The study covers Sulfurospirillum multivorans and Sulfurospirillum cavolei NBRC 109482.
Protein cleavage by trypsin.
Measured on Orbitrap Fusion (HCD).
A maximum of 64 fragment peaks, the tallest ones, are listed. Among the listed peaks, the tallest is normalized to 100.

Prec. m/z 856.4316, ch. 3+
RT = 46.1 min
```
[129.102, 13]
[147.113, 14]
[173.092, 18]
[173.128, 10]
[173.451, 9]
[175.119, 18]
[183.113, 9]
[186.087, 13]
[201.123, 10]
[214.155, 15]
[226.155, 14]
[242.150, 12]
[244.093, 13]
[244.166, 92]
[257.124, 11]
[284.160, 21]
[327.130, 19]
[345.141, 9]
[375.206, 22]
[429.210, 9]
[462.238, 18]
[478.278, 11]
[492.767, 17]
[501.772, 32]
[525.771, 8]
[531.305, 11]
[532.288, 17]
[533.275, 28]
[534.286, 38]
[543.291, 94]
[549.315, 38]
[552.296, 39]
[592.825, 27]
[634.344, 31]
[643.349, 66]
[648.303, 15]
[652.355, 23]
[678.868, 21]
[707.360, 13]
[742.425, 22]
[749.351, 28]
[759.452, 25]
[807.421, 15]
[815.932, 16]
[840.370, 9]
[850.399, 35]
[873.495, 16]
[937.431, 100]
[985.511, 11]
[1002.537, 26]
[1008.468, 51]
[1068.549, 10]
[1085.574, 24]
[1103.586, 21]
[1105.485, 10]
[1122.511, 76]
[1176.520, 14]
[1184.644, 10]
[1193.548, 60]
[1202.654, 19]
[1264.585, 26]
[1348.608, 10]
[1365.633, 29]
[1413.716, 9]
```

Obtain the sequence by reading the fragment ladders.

Precursor m/z 856.4316 at 3+ works out to 2566.273 Da neutral mass.

y ions, from the C-terminus, starting at water plus a proton (19.018):
y1 147.113: +128.095 = K
y2 244.166: +97.053 = P
y3 375.206: +131.040 = M
y4 462.238: +87.032 = S
y5 533.275: +71.037 = A
y6 648.303: +115.028 = D
y7 749.351: +101.048 = T
y8 850.399: +101.048 = T
y9 937.431: +87.032 = S
y10 1008.468: +71.037 = A
y11 1122.511: +114.043 = N
y12 1193.548: +71.037 = A
y13 1264.585: +71.037 = A
y14 1365.633: +101.048 = T
MH+ - last y ion: 1201.65 = an unassigned stretch

b ladder as read from the N-terminus, with a proton (1.007) as the base:
b2 242.150: +241.143 = a gap consistent with L/I + Q
b4 478.278: +236.128 = a gap consistent with H + V
b5 549.315: +71.037 = A
b7 759.452: +210.137 = a gap consistent with L/I + P
b8 873.495: +114.043 = N
b9 1002.537: +129.042 = E
b10 1103.586: +101.049 = T
b11 1202.654: +99.068 = V

Putting the steps together: [gap 241.143][gap 236.128]A[gap 210.137]NETVTAANASTTDASMPK. This is not a full sequence.

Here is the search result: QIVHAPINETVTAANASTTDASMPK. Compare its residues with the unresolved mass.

QI accounts for the 241.143 gap (calc. 241.143).
VH accounts for the 236.128 gap (calc. 236.127).
PI accounts for the 210.137 gap (calc. 210.137).
The peptide's calculated mass is 2566.270 Da.

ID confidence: 99%
Fragment matches: 129.102: y1-H2O+; 147.113: y1+; 173.092: internal TA; 173.128: internal TV-CO; 183.113: internal TV-H2O; 186.087: internal AN; 201.123: internal TV; 214.155: a2+; 226.155: y2-H2O+; 242.150: b2+; 244.093: internal NE; 244.166: y2+; 257.124: internal AAN; 327.130: internal NET-H2O; 345.141: internal NET; 375.206: y3+; 462.238: y4+; 478.278: b4+; 492.767: b9-H2O++; 501.772: b9++; 531.305: b5-H2O+; 532.288: b5-NH3+; 533.275: y5+; 543.291: b10-H2O++; 549.315: b5+; 552.296: b10++; 592.825: b11-H2O++; 643.349: b12-H2O++; 648.303: y6+; 652.355: b12++; 678.868: b13-H2O++; 742.425: b7-NH3+; 749.351: y7+; 759.452: b7+; 807.421: b16-NH3++; 815.932: b16++; 850.399: y8+; 873.495: b8+; 937.431: y9+; 985.511: b9-NH3+; 1002.537: b9+; 1008.468: y10+; 1085.574: b10-H2O+; 1103.586: b10+; 1105.485: y11-NH3+; 1122.511: y11+; 1176.520: y12-NH3+; 1184.644: b11-H2O+; 1193.548: y12+; 1202.654: b11+; 1264.585: y13+; 1348.608: y14-NH3+; 1365.633: y14+